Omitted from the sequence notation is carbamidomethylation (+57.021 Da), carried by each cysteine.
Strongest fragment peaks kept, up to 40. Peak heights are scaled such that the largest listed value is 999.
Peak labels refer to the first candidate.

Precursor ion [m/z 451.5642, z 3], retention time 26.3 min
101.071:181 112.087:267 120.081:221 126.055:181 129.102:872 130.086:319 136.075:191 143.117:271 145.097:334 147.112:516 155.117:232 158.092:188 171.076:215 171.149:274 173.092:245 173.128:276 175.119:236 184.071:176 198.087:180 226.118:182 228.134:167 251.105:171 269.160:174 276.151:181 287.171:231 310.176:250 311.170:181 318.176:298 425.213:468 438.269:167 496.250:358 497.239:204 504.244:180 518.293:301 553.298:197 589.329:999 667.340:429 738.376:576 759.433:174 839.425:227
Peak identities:
101.071,a1
129.102,y1-H2O
130.086,y1-NH3
136.075,imm(Y)
145.097,internal AT-CO
147.112,y1
173.092,internal AT
198.087,b2-H2O
228.134,internal LN
310.176,y2
311.170,b3-H2O
425.213,b4-H2O
438.269,y3
496.250,b5-H2O
497.239,b5-NH3
504.244,y9-NH3 2+
553.298,y4
667.340,y5
738.376,y6
839.425,y7
Possible sequences:
#1 QSLNATANDKYK (99%)
Elemental formula: C57H93N17O21
Error: -1.8 ppm
Share of listed intensity explained: 54%
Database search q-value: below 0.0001
Source protein: Dihydrolipoyllysine-residue acetyltransferase component of pyruvate dehydrogenase complex, mitochondrial (LAT1, P12695)
Species: Saccharomyces cerevisiae
Order taken from the database: Q1-A5

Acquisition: Biological source: Saccharomyces cerevisiae. Experimental condition: strain: S288c (ATCC 204508); material: tryptic digest of whole cells with spiked-in protein digests; spike-in mixture: sample 1. The sample was digested using trypsin. Note that the data were acquired on Q Exactive with HCD fragmentation.